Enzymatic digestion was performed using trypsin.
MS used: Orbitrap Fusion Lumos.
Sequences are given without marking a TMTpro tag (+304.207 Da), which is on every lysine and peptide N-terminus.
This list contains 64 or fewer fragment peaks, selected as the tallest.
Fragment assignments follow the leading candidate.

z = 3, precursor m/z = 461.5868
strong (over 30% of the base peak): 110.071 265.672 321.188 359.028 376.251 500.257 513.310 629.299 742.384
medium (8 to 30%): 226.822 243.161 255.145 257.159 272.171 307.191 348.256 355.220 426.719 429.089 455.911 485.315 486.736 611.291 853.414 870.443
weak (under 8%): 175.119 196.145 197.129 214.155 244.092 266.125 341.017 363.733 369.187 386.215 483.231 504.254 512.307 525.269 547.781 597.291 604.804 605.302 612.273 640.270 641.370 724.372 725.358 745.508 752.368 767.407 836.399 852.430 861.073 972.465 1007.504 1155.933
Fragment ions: y1 (175.119), y2 (272.171), y3 (386.215), y4 (500.257), y5 (629.299), y6 (742.384), y7 (870.443), y8 (1007.504), y8++ (504.254), b1 (376.251), b2 (513.310), b2++ (257.159), b3 (641.370), b3++ (321.188), y2-NH3 (255.145), y3-NH3 (369.187), y4-NH3 (483.231), y5-H2O (611.291), y5-NH3 (612.273), y6-H2O (724.372), y6-NH3 (725.358), y7-H2O (852.430), y7-NH3 (853.414), y7-H2O++ (426.719), b7-NH3++ (547.781), a1 (348.256), a2 (485.315), precursor-NH3+++ (455.911), int. EN (244.092), int. HQ (266.125), immonium H (110.071)
Candidate: AHQIENNPR
ID confidence: 0.99
PTMs: only the fixed ones
Formula: C52[13C]7H96N18[15N]2O18
Mass error: -0.1 ppm
Matched intensity: 74%
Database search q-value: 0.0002